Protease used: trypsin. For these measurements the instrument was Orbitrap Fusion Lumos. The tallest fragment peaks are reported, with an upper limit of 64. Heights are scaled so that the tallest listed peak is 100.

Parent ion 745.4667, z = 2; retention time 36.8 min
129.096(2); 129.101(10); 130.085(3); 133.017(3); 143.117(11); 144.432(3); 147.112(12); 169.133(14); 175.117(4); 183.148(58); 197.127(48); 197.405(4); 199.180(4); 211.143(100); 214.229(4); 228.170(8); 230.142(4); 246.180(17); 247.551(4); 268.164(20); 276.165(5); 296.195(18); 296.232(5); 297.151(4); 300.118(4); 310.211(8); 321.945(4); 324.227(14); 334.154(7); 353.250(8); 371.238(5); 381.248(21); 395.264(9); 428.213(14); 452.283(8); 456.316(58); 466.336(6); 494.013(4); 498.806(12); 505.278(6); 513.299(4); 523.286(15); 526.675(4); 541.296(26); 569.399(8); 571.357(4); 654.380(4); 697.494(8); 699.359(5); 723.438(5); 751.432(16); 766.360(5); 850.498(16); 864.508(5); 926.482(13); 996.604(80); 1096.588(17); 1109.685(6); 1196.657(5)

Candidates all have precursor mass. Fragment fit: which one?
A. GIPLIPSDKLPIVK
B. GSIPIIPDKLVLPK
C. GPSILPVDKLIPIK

Answer: A (GIPLIPSDKLPIVK).

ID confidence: almost certain
Fragment ions: {"y1-H2O": 129.101, "y1-NH3": 130.085, "a2": 143.117, "y1": 147.112, "y2-H2O": 228.170, "y2": 246.180, "b3": 268.164, "internal-PSD": 300.118, "internal-PIV": 310.211, "internal-IPL": 324.227, "a4": 353.250, "b4": 381.248, "internal-PSDK": 428.213, "y4": 456.316, "y9++": 498.806, "internal-PSDKL": 541.296, "y5": 569.399, "y6": 697.494, "y9": 996.604, "y10": 1109.685}